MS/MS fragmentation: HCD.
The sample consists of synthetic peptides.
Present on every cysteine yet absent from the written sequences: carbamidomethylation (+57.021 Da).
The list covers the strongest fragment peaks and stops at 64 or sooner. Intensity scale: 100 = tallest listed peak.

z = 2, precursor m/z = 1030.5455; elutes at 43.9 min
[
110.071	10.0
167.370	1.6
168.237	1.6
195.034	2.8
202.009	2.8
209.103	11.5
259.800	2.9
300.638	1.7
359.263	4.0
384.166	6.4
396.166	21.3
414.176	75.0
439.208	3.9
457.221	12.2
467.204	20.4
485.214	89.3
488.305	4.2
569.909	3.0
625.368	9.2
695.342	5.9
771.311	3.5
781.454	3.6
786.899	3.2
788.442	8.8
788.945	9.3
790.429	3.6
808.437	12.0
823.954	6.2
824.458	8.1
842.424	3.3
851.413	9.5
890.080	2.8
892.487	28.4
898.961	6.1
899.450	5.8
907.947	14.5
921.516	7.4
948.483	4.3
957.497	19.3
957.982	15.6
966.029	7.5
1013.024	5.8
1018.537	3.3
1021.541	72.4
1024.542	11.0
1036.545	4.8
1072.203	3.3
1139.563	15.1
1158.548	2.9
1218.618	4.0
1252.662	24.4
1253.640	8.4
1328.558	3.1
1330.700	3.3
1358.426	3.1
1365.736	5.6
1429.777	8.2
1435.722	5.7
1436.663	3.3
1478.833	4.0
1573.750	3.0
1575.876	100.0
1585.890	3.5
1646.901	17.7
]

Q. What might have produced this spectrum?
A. EFHAPLIIDENGVHELVK, 0.99

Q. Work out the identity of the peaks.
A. 1575.876 = y14 | 485.214 = b4 | 414.176 = b3 | 1021.541 = p-H2O++ | 892.487 = y16++ | 1252.662 = y11 | 396.166 = b3-H2O | 467.204 = b4-H2O | 957.497 = b17++ | 1646.901 = y15 | 1139.563 = y10 | 907.947 = b16++ | 457.221 = a4 | 808.437 = b7 | 209.103 = internal HA | 1024.542 = y9 | 110.071 = imm. H | 851.413 = b15++ | 788.945 = y14++ isotope | 625.368 = y5 | 788.442 = y14++ | 824.458 = y15++ isotope | 966.029 = y17++ | 921.516 = b8 | 823.954 = y15++ | 898.961 = b16-H2O++ | 695.342 = b6 | 899.450 = b16-NH3++ | 1435.722 = b13 | 1365.736 = y12 | 1036.545 = b9 | 948.483 = b17-H2O++ | 488.305 = y4 | 359.263 = y3 | 1478.833 = y13 | 781.454 = y7 | 790.429 = b7-H2O | 842.424 = b15-H2O++ | 1018.537 = b9-H2O | 786.899 = b14++

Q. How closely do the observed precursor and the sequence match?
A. Computed m/z 1030.5442, giving +1.3 ppm error.